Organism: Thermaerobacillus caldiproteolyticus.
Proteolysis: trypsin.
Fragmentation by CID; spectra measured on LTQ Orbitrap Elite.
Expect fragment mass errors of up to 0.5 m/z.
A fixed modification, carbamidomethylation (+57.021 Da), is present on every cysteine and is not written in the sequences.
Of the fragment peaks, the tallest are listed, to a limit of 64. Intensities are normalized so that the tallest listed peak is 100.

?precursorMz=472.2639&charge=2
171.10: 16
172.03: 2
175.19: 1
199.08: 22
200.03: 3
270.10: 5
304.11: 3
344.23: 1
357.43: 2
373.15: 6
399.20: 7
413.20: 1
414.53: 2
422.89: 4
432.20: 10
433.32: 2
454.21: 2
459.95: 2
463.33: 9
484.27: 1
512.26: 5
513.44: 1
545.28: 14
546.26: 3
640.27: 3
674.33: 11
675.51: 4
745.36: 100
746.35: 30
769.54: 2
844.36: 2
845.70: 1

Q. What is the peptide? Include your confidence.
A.
- VVAELQER - firm

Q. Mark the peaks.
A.
304.11 y2
432.20 y3
545.28 y4
674.33 y5
745.36 y6
373.15 y6^2
844.36 y7
422.89 y7^2
199.08 b2
270.10 b3
399.20 b4
512.26 b5
640.27 b6
171.10 a2
463.33 p-H2O^2
433.32 y3 M+1
513.44 b5 M+1
546.26 y4 M+1
675.51 y5 M+1
746.35 y6 M+1